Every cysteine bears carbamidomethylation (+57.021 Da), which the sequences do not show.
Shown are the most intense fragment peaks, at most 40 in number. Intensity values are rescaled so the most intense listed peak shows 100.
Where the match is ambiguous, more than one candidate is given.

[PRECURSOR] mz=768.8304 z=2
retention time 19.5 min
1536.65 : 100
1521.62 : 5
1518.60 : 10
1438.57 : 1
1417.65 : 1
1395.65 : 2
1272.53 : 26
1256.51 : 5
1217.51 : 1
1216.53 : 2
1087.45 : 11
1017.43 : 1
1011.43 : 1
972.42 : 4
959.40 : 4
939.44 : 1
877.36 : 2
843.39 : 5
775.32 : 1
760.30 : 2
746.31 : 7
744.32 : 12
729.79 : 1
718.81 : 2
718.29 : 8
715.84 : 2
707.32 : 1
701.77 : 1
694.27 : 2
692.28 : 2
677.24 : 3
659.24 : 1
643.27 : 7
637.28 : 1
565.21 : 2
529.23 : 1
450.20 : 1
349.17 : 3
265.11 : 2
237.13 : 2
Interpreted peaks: [(349.17, "y3"), (643.27, "y5"), (744.32, "y6"), (843.39, "y7"), (972.42, "y8"), (1087.45, "y9"), (1272.53, "y11"), (718.29, "y12(2+)"), (265.11, "b2"), (450.20, "b4"), (565.21, "b5"), (694.27, "b6"), (677.24, "b6-NH3"), (775.32, "b7-H2O"), (877.36, "b8-NH3"), (760.30, "p-NH3(2+)"), (1536.65, "p")]
Ranked matches:
1) TYGQDEVTYMSDK | 99%
Monoisotopic mass: 1535.6450 Da; Share of listed intensity explained: 76%; Measured neutral mass: 1535.646 Da; Order not shown by the fragments: G3-Q4, Y9-M10, S11-K13

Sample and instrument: The sample was taken from Periconia digitata. Recorded for this sample: strain: Y3 (CNCM I-4278); material: mycelium. For digestion, trypsin was used. These spectra were measured on timsTOF Pro.